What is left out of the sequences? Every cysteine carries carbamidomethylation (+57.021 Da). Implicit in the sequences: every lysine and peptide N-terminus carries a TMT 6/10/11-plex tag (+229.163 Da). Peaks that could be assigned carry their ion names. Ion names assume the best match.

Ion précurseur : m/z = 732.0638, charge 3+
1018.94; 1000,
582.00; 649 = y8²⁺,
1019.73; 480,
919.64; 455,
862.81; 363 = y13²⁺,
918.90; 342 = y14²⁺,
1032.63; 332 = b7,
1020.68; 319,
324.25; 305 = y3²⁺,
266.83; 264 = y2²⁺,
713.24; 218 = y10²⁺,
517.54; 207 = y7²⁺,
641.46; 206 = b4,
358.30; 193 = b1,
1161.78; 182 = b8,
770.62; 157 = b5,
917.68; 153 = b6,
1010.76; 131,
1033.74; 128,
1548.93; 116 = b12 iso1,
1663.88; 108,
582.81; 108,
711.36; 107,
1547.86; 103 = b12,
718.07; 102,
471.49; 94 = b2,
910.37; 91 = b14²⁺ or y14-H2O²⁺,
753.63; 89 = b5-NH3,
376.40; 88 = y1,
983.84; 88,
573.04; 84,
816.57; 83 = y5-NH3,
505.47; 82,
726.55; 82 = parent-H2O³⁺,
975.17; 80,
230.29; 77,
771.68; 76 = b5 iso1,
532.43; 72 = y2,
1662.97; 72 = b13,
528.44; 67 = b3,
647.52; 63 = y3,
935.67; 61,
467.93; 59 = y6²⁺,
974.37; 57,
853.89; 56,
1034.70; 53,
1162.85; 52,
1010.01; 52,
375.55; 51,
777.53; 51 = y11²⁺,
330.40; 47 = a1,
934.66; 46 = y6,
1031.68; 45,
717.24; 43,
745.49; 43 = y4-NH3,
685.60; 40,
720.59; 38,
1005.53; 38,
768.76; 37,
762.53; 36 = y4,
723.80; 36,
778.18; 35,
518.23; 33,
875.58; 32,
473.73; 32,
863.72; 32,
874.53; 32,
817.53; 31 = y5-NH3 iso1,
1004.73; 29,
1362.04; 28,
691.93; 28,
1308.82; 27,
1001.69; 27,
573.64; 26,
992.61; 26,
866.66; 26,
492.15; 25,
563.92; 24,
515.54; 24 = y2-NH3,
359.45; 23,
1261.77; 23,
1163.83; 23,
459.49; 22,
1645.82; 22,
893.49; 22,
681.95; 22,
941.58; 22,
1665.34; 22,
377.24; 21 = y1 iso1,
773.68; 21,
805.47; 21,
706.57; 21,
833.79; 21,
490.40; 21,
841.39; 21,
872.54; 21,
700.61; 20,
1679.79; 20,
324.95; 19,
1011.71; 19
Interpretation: QLGIEFDEVTADDRK [0.99]
Modified residues: only the fixed ones; Calculated monoisotopic mass: 2193.1683 Da; Share of listed intensity explained: 51%; Bond coverage: 13 of 14; From protein: Fatty acid-binding protein, heart (Fabp3, P11404); Position in protein: 66-80; Taxon: Mus musculus; Observed mass: 2193.170 Da; Order taken from the database: T10-A11

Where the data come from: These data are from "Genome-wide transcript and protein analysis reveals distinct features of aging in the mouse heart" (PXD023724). The specimen is from Mus musculus. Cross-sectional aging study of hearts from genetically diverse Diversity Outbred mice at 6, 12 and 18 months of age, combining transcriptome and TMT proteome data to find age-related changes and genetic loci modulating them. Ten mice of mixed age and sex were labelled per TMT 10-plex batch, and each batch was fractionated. Conditions of this sample: strain: Diversity Outbred; material: heart; mixed in run: 10 mice of ages 6, 12 and 18 months, both sexes. The peptides result from digestion with trypsin. Acquired on Orbitrap Fusion with CID. Fragment tolerance: 0.5 m/z.